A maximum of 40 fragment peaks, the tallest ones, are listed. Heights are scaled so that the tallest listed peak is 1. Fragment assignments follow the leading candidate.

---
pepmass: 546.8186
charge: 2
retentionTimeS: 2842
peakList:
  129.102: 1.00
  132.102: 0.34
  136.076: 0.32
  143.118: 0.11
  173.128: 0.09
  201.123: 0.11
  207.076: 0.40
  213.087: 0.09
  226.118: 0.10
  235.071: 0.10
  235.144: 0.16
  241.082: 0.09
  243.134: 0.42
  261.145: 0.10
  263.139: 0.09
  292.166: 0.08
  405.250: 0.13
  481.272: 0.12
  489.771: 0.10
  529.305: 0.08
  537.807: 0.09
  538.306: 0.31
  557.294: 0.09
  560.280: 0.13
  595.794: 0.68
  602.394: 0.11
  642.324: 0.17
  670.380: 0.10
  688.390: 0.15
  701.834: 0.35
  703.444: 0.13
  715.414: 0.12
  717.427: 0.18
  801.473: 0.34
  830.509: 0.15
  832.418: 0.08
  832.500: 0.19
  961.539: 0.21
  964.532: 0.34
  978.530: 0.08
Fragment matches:
y1 132.102
y2 261.145
y6 688.390
y7 801.473
y8 964.532
b2 292.166
b3 405.250
b6 703.444
b7 832.500
b8 961.539
b8++ 481.272
y2-H2O 243.134
y6-H2O 670.380
p-NH3++ 538.306
immonium Y 136.076
Top hit: KYLKAVEEL - 99%
PTMs: none; Molecular formula: C51H85N11O15; Calculated monoisotopic mass: 1091.6227 Da; Precursor mass error: -0.0 ppm

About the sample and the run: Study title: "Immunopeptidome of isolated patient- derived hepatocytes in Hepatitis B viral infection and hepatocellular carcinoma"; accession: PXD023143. Sample origin: Homo sapiens. Conditions of this sample: extract: HLA-I bound peptides (immunoprecipitation). Was there a digestion step? No, the peptides were measured without protease treatment. Mass spectrometer: Orbitrap Fusion Lumos. Fragmentation method: HCD.